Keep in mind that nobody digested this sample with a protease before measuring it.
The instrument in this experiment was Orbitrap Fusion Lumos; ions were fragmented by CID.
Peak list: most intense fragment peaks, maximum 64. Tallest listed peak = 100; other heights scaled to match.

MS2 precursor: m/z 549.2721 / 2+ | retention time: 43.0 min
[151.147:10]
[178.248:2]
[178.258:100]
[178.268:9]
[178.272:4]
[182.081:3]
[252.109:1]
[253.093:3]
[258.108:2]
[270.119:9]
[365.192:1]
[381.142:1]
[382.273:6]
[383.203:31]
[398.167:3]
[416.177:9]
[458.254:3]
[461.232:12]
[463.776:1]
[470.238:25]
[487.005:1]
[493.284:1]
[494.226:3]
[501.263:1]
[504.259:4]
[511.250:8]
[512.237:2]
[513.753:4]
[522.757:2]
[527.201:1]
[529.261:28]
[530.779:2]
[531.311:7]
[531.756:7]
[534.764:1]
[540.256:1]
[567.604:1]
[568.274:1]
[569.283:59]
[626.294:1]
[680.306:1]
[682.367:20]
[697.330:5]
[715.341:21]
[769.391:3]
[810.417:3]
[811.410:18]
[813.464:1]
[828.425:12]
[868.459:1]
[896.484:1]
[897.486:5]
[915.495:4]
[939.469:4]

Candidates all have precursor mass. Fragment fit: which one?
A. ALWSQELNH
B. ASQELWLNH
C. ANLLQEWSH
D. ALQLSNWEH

B

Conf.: very high
Peak assignments: 569.283 = y4, 383.203 = y3, 529.261 = b5, 470.238 = y7²⁺, 715.341 = b6, 682.367 = y5, 811.410 = y6, 461.232 = y7-H2O²⁺, 828.425 = b7, 416.177 = b4, 270.119 = y2, 511.250 = b5-H2O, 697.330 = b6-H2O, 939.469 = y7, 513.753 = y8²⁺, 398.167 = b4-H2O, 253.093 = y2-NH3, 810.417 = b7-H2O, 512.237 = b5-NH3, 258.108 = QE internal, 501.263 = a5, 252.109 = y2-H2O, 365.192 = y3-H2O